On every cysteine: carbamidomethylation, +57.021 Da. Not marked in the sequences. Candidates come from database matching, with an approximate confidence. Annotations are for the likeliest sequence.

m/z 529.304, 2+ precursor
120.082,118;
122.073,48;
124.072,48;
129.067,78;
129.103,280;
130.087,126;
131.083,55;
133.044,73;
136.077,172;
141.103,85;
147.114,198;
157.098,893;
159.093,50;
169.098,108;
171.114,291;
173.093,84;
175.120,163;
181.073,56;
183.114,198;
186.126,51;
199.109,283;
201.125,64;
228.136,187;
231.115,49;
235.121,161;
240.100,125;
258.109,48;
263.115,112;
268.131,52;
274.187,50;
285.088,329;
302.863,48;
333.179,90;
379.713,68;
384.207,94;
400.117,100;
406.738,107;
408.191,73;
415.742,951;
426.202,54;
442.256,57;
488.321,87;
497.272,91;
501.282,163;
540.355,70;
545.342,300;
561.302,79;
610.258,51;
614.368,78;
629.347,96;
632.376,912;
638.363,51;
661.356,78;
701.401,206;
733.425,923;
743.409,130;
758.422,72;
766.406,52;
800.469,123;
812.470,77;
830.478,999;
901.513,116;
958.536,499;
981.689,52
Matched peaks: 175.12 y1 | 274.19 y2 | 488.32 y4 | 545.34 y5 | 632.38 y6 | 733.43 y7 | 830.48 y8 | 415.74 y8++ | 901.51 y9 | 958.54 y10 | 157.10 b2 | 228.14 b3 | 614.37 y6-H2O | 812.47 y8-H2O | 406.74 y8-H2O++ | 442.26 y9-H2O++ | 766.41 b9-H2O | 129.10 a2 | 129.07 internal-GA | 141.10 internal-AP-CO | 169.10 internal-AP | 171.11 internal-PT-CO | 199.11 internal-PT
Top hit: VGAPTSGTLVR
Match confidence: 0.99
PTMs: none | Molecular formula: C45H80N14O15 | Share of listed intensity explained: 65% | Bonds covered: 9 of 10 | From protein: long-chain-fatty-acid--CoA ligase (LOC113493061, A0A7E5VEC6) | Location: 500-510 | Species: Trichoplusia ni | Observed mass: 1056.593 Da | Order taken from the database: T8-L9

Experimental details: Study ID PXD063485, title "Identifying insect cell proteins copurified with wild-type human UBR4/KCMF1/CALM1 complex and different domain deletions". Taxonomy: Trichoplusia ni. Conditions of this sample: strain: High Five cells; material: purified recombinant human UBR4/KCMF1/CALM1 complex with copurified insect proteins; extract: HisTrap affinity and size-exclusion purification. Digestion enzyme: trypsin. The fragmentation method was HCD, and the measurements were made on Orbitrap Exploris 480.